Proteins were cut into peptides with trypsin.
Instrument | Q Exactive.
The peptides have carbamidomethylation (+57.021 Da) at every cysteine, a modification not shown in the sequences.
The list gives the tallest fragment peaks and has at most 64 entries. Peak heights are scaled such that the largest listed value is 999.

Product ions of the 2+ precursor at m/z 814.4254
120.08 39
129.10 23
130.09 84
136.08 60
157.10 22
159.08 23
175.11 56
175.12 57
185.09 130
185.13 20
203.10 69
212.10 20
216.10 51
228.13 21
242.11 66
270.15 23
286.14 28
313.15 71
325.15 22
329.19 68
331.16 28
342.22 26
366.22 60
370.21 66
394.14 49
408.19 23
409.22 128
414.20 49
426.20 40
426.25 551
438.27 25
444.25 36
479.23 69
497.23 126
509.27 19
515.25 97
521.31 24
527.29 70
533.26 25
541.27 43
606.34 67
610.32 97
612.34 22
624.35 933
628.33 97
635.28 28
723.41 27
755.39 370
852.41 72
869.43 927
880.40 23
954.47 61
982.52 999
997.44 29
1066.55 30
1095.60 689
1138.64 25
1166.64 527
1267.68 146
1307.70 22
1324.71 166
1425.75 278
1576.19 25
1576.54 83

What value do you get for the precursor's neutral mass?
1626.836 Da, from (m/z − 1.00728) × 2.

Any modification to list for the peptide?
Negative.

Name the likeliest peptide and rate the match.
TTTGTALLNMPTPPGR (99%)

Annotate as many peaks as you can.
- y1, 175.12
- y3, 329.19
- y4, 426.25
- y5, 527.29
- y6, 624.35
- y7, 755.39
- y8, 869.43
- y9, 982.52
- y10, 1095.60
- y11, 1166.64
- y12, 1267.68
- y13, 1324.71
- y14, 1425.75
- b2, 203.10
- b6, 533.26
- y4-NH3, 409.22
- y6-H2O, 606.34
- y8-NH3, 852.41
- b2-H2O, 185.09
- b3-H2O, 286.14
- b6-H2O, 515.25
- b7-H2O, 628.33
- a2, 175.11
- internal-TG, 159.08
- internal-AL, 185.13
- internal-LN, 228.13
- internal-TGTA, 331.16

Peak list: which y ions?
y1, y3, y4, y5, y6, y7, y8, y9, y10, y11, y12, y13 and y14.